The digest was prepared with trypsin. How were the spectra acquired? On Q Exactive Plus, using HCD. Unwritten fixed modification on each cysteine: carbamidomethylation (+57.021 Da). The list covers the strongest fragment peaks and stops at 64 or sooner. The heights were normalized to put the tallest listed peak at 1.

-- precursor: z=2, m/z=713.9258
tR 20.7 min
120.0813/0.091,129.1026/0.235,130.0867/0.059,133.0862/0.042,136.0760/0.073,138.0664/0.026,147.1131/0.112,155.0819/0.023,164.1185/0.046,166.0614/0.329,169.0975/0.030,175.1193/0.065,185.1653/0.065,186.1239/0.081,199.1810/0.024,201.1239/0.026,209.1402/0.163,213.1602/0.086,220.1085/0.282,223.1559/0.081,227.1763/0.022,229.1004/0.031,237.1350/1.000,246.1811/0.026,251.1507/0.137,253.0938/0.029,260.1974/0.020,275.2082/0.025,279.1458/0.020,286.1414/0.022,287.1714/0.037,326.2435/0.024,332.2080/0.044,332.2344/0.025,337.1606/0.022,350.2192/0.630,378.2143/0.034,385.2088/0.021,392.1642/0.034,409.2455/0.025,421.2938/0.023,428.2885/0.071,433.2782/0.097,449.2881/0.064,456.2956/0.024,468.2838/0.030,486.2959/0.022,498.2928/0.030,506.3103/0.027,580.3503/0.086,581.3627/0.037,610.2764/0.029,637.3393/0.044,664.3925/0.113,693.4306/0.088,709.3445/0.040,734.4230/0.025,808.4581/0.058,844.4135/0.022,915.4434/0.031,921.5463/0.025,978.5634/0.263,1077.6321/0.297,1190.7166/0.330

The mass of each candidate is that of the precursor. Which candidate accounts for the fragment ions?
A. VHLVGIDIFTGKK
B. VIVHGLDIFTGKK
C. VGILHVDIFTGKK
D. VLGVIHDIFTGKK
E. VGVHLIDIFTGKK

(A)

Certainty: near certain
Matched peaks: 120.08 = imm F | 129.10 = y1-H2O | 130.09 = y1-NH3 | 147.11 = y1 | 185.17 = int LV-CO | 186.12 = int GK | 209.14 = a2 | 213.16 = int LV | 223.16 = int HL-CO | 237.14 = b2 | 251.15 = int HL | 275.21 = y2 | 286.14 = int GID | 287.17 = int TGK | 332.21 = b3-H2O | 350.22 = b3 | 385.21 = int VGID | 421.29 = a4 | 433.28 = y4 | 449.29 = b4 | 506.31 = b5 | 580.35 = y5 | 664.39 = y12++ | 693.43 = y6 | 734.42 = b7 | 808.46 = y7 | 921.55 = y8 | 978.56 = y9 | 1077.63 = y10 | 1190.72 = y11